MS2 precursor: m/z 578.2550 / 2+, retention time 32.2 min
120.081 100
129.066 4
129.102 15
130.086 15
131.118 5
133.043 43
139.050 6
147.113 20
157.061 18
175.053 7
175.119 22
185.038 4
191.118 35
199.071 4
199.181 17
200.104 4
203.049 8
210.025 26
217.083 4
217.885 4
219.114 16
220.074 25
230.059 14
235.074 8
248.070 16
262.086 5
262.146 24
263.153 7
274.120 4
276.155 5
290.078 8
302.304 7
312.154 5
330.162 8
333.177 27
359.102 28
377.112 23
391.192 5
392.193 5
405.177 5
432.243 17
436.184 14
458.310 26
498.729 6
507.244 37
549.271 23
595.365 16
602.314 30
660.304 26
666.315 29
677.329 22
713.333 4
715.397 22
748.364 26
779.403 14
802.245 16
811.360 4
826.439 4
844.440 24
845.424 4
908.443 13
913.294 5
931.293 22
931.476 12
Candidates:
1. C[+57.0215]SELSM[+15.9949]VADK | confident
PTMs: carbamidomethylation on C1 and oxidation on M6; Formula: C45H78N12O19S2; Theoretical neutral mass: 1154.4948 Da; Precursor mass error: +0.6 ppm; Backbone bonds with an ion: 6 of 9; Observed mass: 1154.495 Da; Termini: one end was not made by the enzyme
Peak labels: 129.102 = y1-H2O; 130.086 = y1-NH3; 133.043 = a1; 147.113 = y1; 220.074 = a2; 230.059 = b2-H2O; 248.070 = b2; 333.177 = y3; 359.102 = b3-H2O; 377.112 = b3; 432.243 = y4; 602.314 = y6-CH4SO; 666.315 = y6; 715.397 = y7-CH4SO; 779.403 = y7; 844.440 = y8-CH4SO; 908.443 = y8; 931.476 = y9-CH4SO

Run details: Sample species: Mus musculus. The sample: material: urine; treatment: untreated (before hormone pellet); time: 0 weeks. Protein cleavage by trypsin. Which instrument and fragmentation? Q Exactive and HCD.